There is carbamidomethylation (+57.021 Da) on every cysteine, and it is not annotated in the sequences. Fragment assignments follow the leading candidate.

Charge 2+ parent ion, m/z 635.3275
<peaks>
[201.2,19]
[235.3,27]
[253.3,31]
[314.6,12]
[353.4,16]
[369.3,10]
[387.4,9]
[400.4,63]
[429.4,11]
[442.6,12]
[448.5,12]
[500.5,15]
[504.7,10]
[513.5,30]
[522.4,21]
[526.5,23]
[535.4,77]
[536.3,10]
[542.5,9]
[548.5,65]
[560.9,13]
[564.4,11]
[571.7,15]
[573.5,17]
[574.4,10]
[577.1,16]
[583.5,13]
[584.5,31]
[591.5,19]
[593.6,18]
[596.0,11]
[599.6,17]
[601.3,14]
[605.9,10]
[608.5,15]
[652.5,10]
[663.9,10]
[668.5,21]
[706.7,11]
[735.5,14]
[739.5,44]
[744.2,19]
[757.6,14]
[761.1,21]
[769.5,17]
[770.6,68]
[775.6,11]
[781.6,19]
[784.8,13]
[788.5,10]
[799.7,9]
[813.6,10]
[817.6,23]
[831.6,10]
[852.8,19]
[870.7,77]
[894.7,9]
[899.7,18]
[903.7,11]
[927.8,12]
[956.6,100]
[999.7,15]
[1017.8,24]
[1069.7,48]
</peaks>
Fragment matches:
| m/z | ion |
|---|---|
| 201.2 | b2 |
| 235.3 | y2-H2O |
| 253.3 | y2 |
| 353.4 | b4-H2O |
| 400.4 | y3 |
| 500.5 | b5 |
| 513.5 | y4 |
| 535.4 | y10^2 |
| 584.5 | y5 |
| 668.5 | b7-H2O |
| 739.5 | b8-H2O |
| 757.6 | b8 |
| 770.6 | y7 |
| 870.7 | b9 |
| 899.7 | y8 |
| 956.6 | y9 |
| 999.7 | b10-H2O |
| 1017.8 | b10 |
| 1069.7 | y10 |
Sequence: SILGEEGALFPH
ID confidence: 0.99
Other candidates: none
Modifications: none | Formula: C58H88N14O18 | Monoisotopic mass: 1268.6401 Da | Mass error: +0.3 ppm | Explained intensity: 53% | Bonds covered: 8 of 11 | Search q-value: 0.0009 | Measured neutral mass: 1268.640 Da | Order taken from the database: S1-I2, E6-G7, P11-H12

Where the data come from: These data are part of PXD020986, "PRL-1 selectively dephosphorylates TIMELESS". The origin of the sample is Drosophila melanogaster. Recorded for this sample: strain: S2; material: cells, immunoprecipitated gel band. Proteolysis: trypsin. Instrument and fragmentation method: LTQ Orbitrap Elite, CID. Fragment m/z values are accurate only to about 0.5.